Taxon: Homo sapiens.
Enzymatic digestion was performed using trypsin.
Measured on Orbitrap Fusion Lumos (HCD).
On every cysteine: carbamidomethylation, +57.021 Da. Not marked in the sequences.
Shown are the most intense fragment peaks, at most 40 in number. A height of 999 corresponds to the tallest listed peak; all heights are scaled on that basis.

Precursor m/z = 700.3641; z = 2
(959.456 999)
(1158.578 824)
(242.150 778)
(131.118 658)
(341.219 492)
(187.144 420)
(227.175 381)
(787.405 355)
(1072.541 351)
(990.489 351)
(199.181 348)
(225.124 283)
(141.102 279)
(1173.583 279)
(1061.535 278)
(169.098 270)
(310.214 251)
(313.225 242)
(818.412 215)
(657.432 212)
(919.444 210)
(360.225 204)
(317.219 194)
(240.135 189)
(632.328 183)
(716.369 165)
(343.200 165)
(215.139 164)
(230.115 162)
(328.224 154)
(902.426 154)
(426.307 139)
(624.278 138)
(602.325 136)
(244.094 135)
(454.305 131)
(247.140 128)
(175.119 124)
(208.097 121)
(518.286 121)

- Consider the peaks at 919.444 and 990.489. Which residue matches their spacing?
  gap=71.045; residue=alanine (A); residue mass=71.037

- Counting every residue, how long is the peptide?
  Number of residues: 12.

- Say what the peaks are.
  518.286 (y4); 632.328 (y5); 818.412 (y6); 919.444 (y7); 990.489 (y8); 1061.535 (y9); 1158.578 (y10); 242.150 (b2); 902.426 (y7-NH3); 225.124 (b2-NH3); 240.135 (internal-PAA)

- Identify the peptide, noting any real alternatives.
  LQPAATWNLEEK 99%

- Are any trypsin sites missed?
  Count: 0.

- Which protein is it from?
  F-BAR domain only protein 1 (FCHO1, O14526), residues 803 to 814.

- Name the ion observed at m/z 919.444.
  Peak m/z 919.444 -> y7: the last 7 residues (TWNLEEK), charge 1+.